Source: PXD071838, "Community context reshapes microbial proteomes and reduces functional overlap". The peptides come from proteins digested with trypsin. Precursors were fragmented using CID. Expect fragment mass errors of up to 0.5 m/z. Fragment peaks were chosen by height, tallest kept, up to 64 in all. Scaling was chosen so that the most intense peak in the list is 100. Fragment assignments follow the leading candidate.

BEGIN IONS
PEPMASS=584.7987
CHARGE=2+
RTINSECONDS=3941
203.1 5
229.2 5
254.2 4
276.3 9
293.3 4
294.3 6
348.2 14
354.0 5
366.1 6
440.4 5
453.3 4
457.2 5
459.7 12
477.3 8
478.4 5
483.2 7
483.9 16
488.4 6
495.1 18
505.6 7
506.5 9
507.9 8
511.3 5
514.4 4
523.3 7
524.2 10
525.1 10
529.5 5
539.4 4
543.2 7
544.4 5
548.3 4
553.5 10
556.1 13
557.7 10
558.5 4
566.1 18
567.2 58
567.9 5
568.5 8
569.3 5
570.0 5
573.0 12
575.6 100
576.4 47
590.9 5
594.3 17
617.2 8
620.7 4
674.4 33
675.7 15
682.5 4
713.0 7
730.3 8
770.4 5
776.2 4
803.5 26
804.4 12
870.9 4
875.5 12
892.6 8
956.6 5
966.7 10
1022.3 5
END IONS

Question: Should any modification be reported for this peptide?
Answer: No reportable modification.

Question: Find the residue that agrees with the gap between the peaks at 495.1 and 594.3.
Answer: That is a gap of 99.2, so it matches valine (V) (residue mass 99.1).

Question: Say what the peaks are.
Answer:
203.1 b2
276.3 y2-H2O
294.3 y2
348.2 b3-H2O
366.1 b3
477.3 b4-H2O
483.9 y8++
495.1 b4
594.3 b5
674.4 y6
803.5 y7
804.4 y7 isotope
875.5 b8
966.7 y8

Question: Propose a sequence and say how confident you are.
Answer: DSYEVPAIFK
Estimated probability: 0.99
Lower-ranked matches: none close